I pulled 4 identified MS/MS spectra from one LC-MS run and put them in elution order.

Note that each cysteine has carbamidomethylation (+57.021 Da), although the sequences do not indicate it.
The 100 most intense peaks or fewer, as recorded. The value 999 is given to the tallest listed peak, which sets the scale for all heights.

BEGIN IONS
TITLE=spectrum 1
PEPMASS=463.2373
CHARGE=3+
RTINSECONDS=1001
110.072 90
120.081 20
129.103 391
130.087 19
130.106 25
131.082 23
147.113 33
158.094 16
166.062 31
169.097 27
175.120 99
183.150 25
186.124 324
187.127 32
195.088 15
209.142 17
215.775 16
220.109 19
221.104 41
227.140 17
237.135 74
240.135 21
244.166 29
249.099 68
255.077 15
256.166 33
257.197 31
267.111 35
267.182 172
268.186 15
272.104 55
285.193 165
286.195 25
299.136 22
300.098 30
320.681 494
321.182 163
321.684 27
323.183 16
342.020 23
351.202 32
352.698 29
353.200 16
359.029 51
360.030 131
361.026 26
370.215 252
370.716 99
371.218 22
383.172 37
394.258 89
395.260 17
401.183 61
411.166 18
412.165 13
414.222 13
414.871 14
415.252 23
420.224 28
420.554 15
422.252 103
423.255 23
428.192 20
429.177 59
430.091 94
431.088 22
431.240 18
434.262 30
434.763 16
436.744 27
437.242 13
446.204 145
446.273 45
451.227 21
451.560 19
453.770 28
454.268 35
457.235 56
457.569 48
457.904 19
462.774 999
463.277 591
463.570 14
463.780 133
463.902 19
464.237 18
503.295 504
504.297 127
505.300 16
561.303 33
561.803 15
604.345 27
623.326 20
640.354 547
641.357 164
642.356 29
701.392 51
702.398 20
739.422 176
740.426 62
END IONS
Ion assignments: imm H 110.072 | y1-H2O 129.103 | y1-NH3 130.087 | y1-H2O M+1 130.106 | y1 147.113 | b2-H2O 249.099 | b2 267.111 | y6++ 351.202 | y7++ 415.252 | y10+++ 420.224 | y10+++ M+1 420.554 | parent-H2O+++ 457.235 | parent-H2O+++ M+1 457.569 | parent-H2O+++ M+2 457.904 | y4 503.295 | y4 M+1 504.297 | y4 M+2 505.300 | y9++ 561.303 | y9++ M+1 561.803 | y5 604.345 | y6 701.392 | y6 M+1 702.398
Top hit: EHYEKPTAERK - high
Share of listed intensity explained: 20%
Bonds covered: 7 of 10
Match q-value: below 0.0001
Probably co-isolated: GKVHGSLAR (2+), giving y1 175.120 | b2 186.124 | b3 285.193 | b4 422.252 | y4 446.273 | y6 640.354 | y7 739.422

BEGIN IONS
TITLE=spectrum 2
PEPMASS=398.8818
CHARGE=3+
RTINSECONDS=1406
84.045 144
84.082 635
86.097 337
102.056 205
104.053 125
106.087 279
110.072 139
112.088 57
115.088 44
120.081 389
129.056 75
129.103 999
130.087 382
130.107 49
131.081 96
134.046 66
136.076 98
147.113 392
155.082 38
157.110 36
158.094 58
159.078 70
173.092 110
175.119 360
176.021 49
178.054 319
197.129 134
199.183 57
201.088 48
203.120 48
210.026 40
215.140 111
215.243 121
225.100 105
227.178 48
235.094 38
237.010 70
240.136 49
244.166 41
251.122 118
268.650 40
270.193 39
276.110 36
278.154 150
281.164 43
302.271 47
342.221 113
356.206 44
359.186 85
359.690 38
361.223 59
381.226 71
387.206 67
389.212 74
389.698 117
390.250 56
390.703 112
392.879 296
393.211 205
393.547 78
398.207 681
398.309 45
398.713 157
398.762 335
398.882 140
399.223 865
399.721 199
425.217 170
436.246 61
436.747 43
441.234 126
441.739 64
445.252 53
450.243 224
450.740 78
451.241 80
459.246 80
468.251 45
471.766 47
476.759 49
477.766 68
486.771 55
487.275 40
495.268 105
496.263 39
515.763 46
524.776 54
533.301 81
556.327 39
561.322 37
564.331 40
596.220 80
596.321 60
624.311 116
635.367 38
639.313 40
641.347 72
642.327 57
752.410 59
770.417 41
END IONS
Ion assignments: imm E-H2O 84.045 | imm K-NH3 84.082 | imm L/I 86.097 | a1 102.056 | imm M 104.053 | imm R-NH3 112.088 | imm F 120.081 | y1-H2O 129.103 | y1-NH3 130.087 | y1-H2O M+1 130.107 | y1 147.113 | a2 215.140 | y4-NH3++ 268.650 | y2 278.154 | b3-H2O 381.226 | y6-H2O++ 389.698 | parent-H2O+++ 392.879 | parent-H2O+++ M+1 393.211 | parent-H2O+++ M+2 393.547 | parent+++ 398.882 | y3 425.217 | b7-H2O++ 450.243 | b7++ 459.246 | y7-NH3++ 468.251 | y7++ 476.759 | b4-H2O 495.268 | b4-NH3 496.263 | b8-H2O++ 515.763 | b8++ 524.776 | y8++ 533.301 | b5-H2O 624.311 | b5 642.327 | b6-H2O 752.410 | b6 770.417
Top hit: ELRNEKFMK - high
Share of listed intensity explained: 47%
Bonds covered: 6 of 8
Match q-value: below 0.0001

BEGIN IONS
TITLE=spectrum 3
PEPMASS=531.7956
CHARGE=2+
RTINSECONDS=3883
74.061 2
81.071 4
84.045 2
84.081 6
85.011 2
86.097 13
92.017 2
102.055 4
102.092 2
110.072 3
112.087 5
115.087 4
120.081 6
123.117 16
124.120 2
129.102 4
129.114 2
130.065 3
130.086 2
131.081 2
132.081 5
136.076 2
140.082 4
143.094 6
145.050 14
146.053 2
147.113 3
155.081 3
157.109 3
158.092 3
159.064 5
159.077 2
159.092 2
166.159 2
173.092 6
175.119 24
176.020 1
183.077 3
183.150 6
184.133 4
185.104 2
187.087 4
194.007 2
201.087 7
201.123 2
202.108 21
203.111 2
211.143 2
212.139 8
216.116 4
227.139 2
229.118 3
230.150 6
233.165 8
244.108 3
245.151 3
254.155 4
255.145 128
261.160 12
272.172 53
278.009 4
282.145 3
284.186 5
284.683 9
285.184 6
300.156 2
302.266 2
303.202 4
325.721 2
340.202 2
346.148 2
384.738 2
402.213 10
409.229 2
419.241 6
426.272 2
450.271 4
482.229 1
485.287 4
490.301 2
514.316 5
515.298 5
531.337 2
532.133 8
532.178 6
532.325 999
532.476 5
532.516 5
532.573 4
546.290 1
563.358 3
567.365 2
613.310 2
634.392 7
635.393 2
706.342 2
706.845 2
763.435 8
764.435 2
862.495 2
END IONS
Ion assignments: imm E-H2O 84.045 | imm K-NH3 84.081 | imm L/I 86.097 | a1 102.055 | imm F 120.081 | y1-H2O 129.102 | y1-NH3 130.086 | y1 147.113 | a2 173.092 | b2-H2O 183.077 | b2 201.087 | b3-H2O 282.145 | b3 300.156 | y3 303.202 | y4 450.271 | b5-H2O 482.229 | y5 563.358 | b6 613.310 | y6 634.392 | y6 M+1 635.393 | y7 763.435 | y7 M+1 764.435 | y8 862.495
Top hit: EAVEALFGVK - fairly high
Share of listed intensity explained: 6%
Bonds covered: 7 of 9
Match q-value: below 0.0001

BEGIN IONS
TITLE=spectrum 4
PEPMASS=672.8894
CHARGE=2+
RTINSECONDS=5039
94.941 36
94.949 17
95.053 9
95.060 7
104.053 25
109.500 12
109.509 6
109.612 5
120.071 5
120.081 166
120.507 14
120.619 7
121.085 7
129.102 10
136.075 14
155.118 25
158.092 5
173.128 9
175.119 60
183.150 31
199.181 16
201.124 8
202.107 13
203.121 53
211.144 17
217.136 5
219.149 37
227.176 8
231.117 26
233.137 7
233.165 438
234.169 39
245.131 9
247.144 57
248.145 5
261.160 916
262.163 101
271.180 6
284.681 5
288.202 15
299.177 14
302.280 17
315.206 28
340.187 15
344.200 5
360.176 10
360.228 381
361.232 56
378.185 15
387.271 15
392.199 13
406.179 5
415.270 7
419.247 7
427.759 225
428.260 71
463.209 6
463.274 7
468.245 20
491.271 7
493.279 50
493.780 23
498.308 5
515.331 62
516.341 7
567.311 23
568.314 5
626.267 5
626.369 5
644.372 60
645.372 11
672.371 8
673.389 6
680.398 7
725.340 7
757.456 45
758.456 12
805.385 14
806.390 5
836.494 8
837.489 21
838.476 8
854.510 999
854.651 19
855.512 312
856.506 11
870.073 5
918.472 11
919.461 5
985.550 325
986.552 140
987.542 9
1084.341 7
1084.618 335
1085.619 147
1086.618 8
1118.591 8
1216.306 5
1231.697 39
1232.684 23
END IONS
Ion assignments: imm M 104.053 | imm F 120.081 | imm F M+1 121.085 | y1-NH3 158.092 | y1 175.119 | internal-PL-CO 183.150 | internal-VM-CO 203.121 | internal-PL 211.144 | internal-FV-CO 219.149 | internal-VM 231.117 | a2 233.165 | a2 M+1 234.169 | internal-FV 247.144 | internal-FV M+1 248.145 | b2 261.160 | b2 M+1 262.163 | y2-NH3 271.180 | y2 288.202 | internal-PLE 340.187 | b3 360.228 | b3 M+1 361.232 | internal-FVM 378.185 | y3 387.271 | y7-NH3++ 419.247 | y7++ 427.759 | y7++ M+1 428.260 | a4 463.274 | internal-PLEQ 468.245 | b4 491.271 | y8++ 493.279 | y8++ M+1 493.780 | y4-NH3 498.308 | y4 515.331 | internal-PLEQV 567.311 | internal-PLEQV M+1 568.314 | y5 644.372 | y5 M+1 645.372 | internal-PLEQVI 680.398 | y6 757.456 | y6 M+1 758.456 | y7-H2O 836.494 | y7-NH3 837.489 | y7 854.510 | y7 M+1 855.512 | y8 985.550 | y8 M+1 986.552 | y9 1084.618 | y9 M+1 1085.619 | y9 M+2 1086.618 | y10 1231.697
Top hit: IFVMPLEQVIR - high
Share of listed intensity explained: 91%
Bonds covered: 10 of 10
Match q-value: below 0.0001

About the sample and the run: Proteins were digested with trypsin. Instrument and fragmentation method: Q Exactive HF-X, HCD.